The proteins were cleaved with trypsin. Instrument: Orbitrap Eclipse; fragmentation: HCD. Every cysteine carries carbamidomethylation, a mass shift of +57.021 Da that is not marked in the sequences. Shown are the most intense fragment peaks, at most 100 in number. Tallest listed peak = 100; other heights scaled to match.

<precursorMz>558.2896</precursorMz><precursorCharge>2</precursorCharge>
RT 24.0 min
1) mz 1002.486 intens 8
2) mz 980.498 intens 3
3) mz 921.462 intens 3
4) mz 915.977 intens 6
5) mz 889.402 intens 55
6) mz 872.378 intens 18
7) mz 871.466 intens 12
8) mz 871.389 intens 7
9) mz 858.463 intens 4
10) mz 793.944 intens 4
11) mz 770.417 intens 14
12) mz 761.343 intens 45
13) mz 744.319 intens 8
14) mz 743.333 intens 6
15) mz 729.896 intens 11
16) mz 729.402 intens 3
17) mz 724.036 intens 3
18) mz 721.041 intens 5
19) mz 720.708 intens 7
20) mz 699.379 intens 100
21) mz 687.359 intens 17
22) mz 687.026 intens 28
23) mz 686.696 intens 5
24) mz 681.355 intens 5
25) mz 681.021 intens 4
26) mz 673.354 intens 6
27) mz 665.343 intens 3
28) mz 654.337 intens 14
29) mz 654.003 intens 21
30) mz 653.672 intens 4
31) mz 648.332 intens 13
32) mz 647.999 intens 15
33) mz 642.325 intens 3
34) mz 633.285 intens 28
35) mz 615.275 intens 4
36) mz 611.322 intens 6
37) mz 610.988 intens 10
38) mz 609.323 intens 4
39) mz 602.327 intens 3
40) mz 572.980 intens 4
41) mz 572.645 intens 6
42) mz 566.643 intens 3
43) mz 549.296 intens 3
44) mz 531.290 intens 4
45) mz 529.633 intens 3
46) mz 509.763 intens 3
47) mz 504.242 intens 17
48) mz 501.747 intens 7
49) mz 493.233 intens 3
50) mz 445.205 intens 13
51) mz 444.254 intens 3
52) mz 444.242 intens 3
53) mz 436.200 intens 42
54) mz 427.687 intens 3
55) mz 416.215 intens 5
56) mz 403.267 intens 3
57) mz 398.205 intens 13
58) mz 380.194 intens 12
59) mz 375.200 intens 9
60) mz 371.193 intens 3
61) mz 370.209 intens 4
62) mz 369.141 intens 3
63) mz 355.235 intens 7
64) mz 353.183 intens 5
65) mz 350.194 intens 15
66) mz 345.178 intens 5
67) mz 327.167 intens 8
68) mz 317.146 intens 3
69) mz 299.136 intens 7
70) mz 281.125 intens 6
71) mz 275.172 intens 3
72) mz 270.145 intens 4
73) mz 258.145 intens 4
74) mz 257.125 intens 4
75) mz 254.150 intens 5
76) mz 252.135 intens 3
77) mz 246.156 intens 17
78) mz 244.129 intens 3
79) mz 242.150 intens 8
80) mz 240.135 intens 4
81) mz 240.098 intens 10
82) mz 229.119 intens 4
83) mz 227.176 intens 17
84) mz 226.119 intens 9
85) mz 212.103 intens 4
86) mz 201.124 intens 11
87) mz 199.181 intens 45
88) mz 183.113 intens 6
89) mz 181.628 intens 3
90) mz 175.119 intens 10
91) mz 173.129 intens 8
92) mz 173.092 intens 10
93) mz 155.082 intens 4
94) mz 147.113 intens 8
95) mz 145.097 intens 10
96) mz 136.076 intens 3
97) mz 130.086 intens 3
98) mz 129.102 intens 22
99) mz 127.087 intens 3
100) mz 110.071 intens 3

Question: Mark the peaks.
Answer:
175.12 → y1
199.18 → a2
227.18 → b2
246.16 → y2
317.15 → y5^2
355.24 → b3
370.21 → int. LQQ
375.20 → y3
436.20 → y7-H2O^2
445.21 → y7^2
493.23 → y8-NH3^2
501.75 → y8^2
504.24 → y4
615.28 → y5-H2O
633.29 → y5
743.33 → y6-H2O
744.32 → y6-NH3
761.34 → y6
871.39 → y7-H2O
872.38 → y7-NH3
889.40 → y7
1002.49 → y8

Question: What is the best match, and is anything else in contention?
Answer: LLQQEEEAR (prob. 99%)

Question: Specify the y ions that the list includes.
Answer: y1, y2, y3, y4, y5, y6, y7 and y8.

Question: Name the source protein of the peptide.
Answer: Inner centromere protein (A0A8C2MS42), residues 619 to 627; it is shared, with other genes numbering 1.

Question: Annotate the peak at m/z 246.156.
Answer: Ion y2 is the peak at m/z 246.156: the last 2 residues (AR), charge 1+.

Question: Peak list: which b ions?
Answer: b2 and b3.